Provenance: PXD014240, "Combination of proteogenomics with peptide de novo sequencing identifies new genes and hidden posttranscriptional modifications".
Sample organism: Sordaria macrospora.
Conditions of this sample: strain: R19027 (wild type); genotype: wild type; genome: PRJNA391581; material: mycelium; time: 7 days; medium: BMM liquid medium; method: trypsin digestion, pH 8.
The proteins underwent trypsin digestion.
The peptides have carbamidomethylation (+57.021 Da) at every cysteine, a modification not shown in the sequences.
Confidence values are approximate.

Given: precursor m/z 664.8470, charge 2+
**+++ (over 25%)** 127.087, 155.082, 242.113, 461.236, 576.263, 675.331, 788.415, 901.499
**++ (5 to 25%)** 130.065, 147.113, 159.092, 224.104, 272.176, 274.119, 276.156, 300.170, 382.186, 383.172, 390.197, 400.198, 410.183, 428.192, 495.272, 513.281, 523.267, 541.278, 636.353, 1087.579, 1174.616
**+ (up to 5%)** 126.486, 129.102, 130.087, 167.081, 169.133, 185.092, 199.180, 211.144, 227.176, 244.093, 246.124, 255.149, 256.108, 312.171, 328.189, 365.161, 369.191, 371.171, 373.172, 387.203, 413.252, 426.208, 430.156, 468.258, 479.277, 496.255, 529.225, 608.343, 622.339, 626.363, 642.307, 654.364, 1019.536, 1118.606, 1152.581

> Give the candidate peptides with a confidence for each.
GPSWLIVDANEK, probability 0.99

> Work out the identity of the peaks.
127.087: a2; 129.102: y1-H2O; 130.087: y1-NH3; 147.113: y1; 155.082: b2; 159.092: immonium W; 167.081: int PS-H2O; 185.092: int PS; 199.180: int LI-CO; 224.104: b3-H2O; 227.176: int LI; 242.113: b3; 244.093: int NE; 246.124: int SW-CO; 256.108: int SW-H2O; 272.176: int WL-CO; 274.119: int SW; 276.156: y2; 300.170: int WL; 328.189: int IVD; 369.191: int SWL-H2O; 371.171: int PSW; 373.172: y3-NH3; 387.203: int SWL; 390.197: y3; 400.198: a4; 410.183: b4-H2O; 413.252: int WLI; 428.192: b4; 430.156: int DANE; 461.236: y4; 513.281: a5; 523.267: b5-H2O; 541.278: b5; 576.263: y5; 626.363: a6; 636.353: b6-H2O; 654.364: b6; 675.331: y6; 788.415: y7; 901.499: y8; 1087.579: y9; 1174.616: y10

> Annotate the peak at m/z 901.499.
m/z 901.499 is labelled y8, which refers to the last 8 residues (LIVDANEK), charge 1+.

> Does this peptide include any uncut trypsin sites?
No missed sites.

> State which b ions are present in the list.
b2, b3, b4, b5 and b6.